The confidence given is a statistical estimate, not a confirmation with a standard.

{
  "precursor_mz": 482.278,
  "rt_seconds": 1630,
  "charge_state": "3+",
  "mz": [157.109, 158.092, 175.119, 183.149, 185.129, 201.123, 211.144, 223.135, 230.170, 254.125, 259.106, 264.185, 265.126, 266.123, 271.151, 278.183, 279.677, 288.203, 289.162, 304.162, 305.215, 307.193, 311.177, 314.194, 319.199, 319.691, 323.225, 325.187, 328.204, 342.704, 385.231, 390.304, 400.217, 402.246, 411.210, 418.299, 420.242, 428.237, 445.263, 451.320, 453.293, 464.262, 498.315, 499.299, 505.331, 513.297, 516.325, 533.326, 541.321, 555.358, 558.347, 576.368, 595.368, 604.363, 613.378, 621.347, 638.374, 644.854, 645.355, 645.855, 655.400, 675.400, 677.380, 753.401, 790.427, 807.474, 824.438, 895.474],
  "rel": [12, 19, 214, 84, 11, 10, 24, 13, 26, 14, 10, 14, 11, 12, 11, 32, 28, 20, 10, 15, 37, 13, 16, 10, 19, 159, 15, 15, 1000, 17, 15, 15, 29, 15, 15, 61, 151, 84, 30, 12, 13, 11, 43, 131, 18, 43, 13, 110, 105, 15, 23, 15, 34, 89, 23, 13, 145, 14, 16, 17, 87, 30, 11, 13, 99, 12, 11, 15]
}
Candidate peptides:
* [TMTpro]-DLAADPLNRR | 99%
Molecular formula: C55[13C]7H106N18[15N]2O19 | Theoretical neutral mass: 1443.8119 Da | Intensity explained: 78% | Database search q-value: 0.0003 | Precursor neutral mass: 1443.812 Da
Interpreted peaks: {"328.204": "y5^2+", "175.119": "y1", "319.691": "y5-17^2+", "420.242": "b1", "638.374": "y5-17", "533.326": "b2", "541.321": "y4-17", "790.427": "b5", "604.363": "b3", "655.400": "y5", "183.149": "int. PL-28", "428.237": "y3-17", "513.297": "y9^2+", "305.215": "tag ion", "675.400": "b4", "445.263": "y3", "279.677": "y4^2+", "211.144": "int. PL", "558.347": "y4", "158.092": "y1-17", "505.331": "a2", "576.368": "a3", "325.187": "int. PLN", "895.474": "y8-17", "223.135": "y3^2+", "753.401": "y6-17", "157.109": "y1-18", "271.151": "int. NR", "824.438": "y7-17", "185.129": "int. LA", "314.194": "y2-17"}

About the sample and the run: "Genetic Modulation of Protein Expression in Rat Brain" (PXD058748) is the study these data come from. Organism: Rattus norvegicus. Whole brain lysed in urea, Lys-C and trypsin digestion, 11-plex or 16-plex TMT labelling, offline basic reversed-phase fractionation, acidic LC-MS/MS on Orbitrap Fusion. Proteins were proteolysed with trypsin. Spectra from Orbitrap Fusion, fragmentation method HCD.